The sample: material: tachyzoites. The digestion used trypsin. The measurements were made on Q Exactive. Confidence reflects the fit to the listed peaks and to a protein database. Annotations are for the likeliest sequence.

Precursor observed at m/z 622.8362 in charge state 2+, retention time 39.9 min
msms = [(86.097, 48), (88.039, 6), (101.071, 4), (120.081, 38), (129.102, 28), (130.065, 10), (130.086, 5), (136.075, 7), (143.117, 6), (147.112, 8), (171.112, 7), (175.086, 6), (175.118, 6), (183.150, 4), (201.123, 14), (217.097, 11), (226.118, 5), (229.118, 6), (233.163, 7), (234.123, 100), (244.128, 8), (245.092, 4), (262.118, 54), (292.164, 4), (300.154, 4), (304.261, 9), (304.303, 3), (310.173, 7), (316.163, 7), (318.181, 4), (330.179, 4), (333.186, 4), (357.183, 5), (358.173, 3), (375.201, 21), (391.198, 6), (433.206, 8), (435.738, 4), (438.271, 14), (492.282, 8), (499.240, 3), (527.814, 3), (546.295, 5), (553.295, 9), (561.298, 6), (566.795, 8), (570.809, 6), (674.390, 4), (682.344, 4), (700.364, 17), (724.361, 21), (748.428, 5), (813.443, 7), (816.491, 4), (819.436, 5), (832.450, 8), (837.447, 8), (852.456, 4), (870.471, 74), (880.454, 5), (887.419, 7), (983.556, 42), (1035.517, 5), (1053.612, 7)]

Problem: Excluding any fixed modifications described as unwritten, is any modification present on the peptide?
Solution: No modification to report.

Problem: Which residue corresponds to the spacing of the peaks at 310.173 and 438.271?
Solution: They sit 128.098 apart, and that matches lysine (K) (residue mass 128.095).

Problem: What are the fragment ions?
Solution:
m/z 234.123: a(2)
m/z 870.471: y(7)
m/z 262.118: b(2)
m/z 86.097: imm L/I
m/z 983.556: y(8)
m/z 120.081: imm F
m/z 129.102: y(1)-H2O
m/z 375.201: b(3)
m/z 700.364: y(5)
m/z 438.271: y(3)
m/z 553.295: y(4)
m/z 433.206: internal GLFD
m/z 492.282: y(8)++
m/z 244.128: internal DK
m/z 147.112: y(1)
m/z 813.443: y(6)
m/z 136.075: imm Y
m/z 310.173: y(2)
m/z 171.112: internal IG
m/z 143.117: internal IG-CO
m/z 88.039: imm D
m/z 391.198: internal FDK
m/z 130.086: y(1)-NH3
m/z 318.181: internal FIG
m/z 435.738: y(7)++
m/z 292.164: y(2)-H2O
m/z 852.456: y(7)-H2O
m/z 682.344: y(5)-H2O
m/z 245.092: b(2)-NH3
m/z 358.173: b(3)-NH3

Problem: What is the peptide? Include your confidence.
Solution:
1) NFIGLFDKYK (confidence 0.99)

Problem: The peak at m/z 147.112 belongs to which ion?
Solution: That peak, m/z 147.112, is y(1): the last residue (K), charge 1+.

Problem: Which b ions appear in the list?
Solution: b2 and b3.